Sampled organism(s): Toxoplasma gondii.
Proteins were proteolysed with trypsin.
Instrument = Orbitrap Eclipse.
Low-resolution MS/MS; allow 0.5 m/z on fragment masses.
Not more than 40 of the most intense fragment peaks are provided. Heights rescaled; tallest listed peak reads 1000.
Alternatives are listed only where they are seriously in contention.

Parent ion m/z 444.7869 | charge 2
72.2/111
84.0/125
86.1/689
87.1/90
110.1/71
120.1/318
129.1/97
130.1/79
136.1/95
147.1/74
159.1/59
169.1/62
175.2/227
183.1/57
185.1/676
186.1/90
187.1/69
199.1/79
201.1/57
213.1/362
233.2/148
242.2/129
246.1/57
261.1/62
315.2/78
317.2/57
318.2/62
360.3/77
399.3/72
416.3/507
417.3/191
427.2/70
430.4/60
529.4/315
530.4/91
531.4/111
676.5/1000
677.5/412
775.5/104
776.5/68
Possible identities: {"LVFLGLAR": "99%"}
Share of listed intensity explained: 62%
Bond coverage: 6 of 7
Protein: Uncharacterized protein (TGME49_227060, S8G668)
Protein positions: 997-1004
Taxon: Toxoplasma gondii
Observed mass: 887.559 Da
Order not shown by the fragments: G5-L6
What each peak is:
imm(V): 72.2
imm(F): 120.1
y1: 175.2
a2: 185.1
b2: 213.1
y2: 246.1
b3: 360.3
y4-NH3: 399.3
y4: 416.3
y4 M+1: 417.3
y5: 529.4
y6: 676.5
y6 M+1: 677.5
y7: 775.5